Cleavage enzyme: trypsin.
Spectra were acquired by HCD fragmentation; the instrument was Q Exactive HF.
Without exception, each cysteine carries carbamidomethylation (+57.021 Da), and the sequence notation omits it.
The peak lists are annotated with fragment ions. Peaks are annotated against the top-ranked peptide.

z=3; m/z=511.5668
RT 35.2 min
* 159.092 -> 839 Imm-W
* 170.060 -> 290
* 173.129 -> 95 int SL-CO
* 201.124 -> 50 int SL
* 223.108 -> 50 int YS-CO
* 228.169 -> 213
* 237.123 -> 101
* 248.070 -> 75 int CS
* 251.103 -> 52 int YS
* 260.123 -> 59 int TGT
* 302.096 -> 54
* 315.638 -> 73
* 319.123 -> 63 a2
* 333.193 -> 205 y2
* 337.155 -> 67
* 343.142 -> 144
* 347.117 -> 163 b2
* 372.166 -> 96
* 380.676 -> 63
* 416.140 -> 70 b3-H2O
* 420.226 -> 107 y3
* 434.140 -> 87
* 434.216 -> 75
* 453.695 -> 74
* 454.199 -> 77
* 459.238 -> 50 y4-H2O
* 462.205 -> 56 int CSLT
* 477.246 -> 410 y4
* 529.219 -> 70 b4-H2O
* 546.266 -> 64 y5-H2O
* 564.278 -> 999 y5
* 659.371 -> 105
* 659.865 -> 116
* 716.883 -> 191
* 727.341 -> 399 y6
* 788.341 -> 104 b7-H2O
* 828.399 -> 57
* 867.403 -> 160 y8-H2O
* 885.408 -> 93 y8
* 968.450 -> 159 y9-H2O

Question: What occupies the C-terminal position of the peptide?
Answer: K, lysine.

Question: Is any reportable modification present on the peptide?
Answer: No, nothing to report.

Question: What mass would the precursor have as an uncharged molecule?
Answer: Multiplying (m/z − 1.00728) by 3 gives a neutral mass of 1531.679 Da.

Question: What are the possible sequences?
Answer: WCSLTGTYSGSWK
Certainty: confident, 99%

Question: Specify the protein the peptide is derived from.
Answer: Seminal plasma protein HSP-1 (P81121), residues 57 to 69; the same sequence is also encoded elsewhere (other genes: 2).

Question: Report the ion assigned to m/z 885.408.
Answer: Assignment for m/z 885.408: y8, i.e. the last 8 residues (GTYSGSWK), charge 1+.

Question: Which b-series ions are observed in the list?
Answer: b2.

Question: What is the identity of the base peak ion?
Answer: m/z 564.278 is labelled y5, which refers to the last 5 residues (SGSWK), charge 1+.